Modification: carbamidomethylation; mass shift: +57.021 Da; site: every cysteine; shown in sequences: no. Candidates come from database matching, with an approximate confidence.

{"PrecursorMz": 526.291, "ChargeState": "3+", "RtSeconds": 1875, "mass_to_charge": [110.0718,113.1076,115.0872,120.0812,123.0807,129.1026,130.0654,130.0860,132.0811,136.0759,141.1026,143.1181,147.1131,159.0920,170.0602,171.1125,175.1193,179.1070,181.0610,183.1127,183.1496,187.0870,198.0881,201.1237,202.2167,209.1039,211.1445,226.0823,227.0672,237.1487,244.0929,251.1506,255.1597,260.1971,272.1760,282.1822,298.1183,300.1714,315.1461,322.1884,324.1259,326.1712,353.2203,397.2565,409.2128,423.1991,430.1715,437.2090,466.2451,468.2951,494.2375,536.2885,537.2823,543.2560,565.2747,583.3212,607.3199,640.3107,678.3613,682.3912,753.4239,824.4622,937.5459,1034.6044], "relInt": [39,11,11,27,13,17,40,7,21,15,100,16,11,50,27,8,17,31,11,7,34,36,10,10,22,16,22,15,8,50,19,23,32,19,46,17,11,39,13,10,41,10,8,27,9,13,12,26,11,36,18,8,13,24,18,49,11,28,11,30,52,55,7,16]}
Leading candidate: LWQDPLAAVDAHLK [high]
Chemical formula: C73H113N19O20
Bonds covered: 11 of 13
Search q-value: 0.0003
Taxon: Nitrospira moscoviensis
Observed mass: 1575.851 Da
Identified fragments:
| m/z | ion |
|---|---|
| 147.1131 | y1 |
| 260.1971 | y2 |
| 397.2565 | y3 |
| 468.2951 | y4 |
| 583.3212 | y5 |
| 682.3912 | y6 |
| 753.4239 | y7 |
| 824.4622 | y8 |
| 937.5459 | y9 |
| 1034.6044 | y10 |
| 300.1714 | b2 |
| 543.2560 | b4 |
| 640.3107 | b5 |
| 129.1026 | y1-18 |
| 130.0860 | y1-17 |
| 272.1760 | a2 |
| 282.1822 | int(PLA) |
| 322.1884 | int(AHL) |
| 326.1712 | int(DPL) |
| 353.2203 | int(PLAA) |
| 423.1991 | int(VDAH) |
| 430.1715 | int(WQD) |
| 110.0718 | immonium H |
| 159.0920 | immonium W |

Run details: Source species: Nitrospira moscoviensis. Sample details: strain: M-1; genome: NZ_CP011801.1; material: cells; medium: NOB mineral salts medium with nitrite; setting: membrane bioreactor, steady state; extract: membrane protein fraction (DDM solubilised). Enzyme used for proteolysis: trypsin. Mass spectrometer used: Q Exactive.